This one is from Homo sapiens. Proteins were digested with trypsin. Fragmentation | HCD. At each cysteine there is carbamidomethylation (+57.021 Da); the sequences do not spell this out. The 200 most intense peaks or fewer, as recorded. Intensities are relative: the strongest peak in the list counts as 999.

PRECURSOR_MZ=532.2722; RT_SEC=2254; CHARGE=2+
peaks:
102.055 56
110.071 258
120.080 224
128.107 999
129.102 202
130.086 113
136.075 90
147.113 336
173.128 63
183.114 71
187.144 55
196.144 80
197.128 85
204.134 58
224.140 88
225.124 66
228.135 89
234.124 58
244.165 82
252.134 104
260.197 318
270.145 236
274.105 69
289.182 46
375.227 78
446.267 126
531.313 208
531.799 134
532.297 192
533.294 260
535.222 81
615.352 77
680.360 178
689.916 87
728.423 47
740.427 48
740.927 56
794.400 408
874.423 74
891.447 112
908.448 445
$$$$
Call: (+42.01)-INNFSADIK (secure, 99%)
Elemental formula: C47H74N12O16 | Mass error: -4.4 ppm | Matched intensity: 59% | Backbone bonds with an ion: 7 of 8 | From protein: Plastin-3 (PLS3, P13797) | Observed mass: 1062.530 Da
Matched peaks: y1 = 147.113 | y2 = 260.197 | y3 = 375.227 | y4 = 446.267 | y6 = 680.360 | y7 = 794.400 | y8 = 908.448 | b2 = 270.145 | y1-H2O = 129.102 | y1-NH3 = 130.086 | b2-H2O = 252.134 | a1 = 128.107 | int(SAD) = 274.105 | Imm-F = 120.080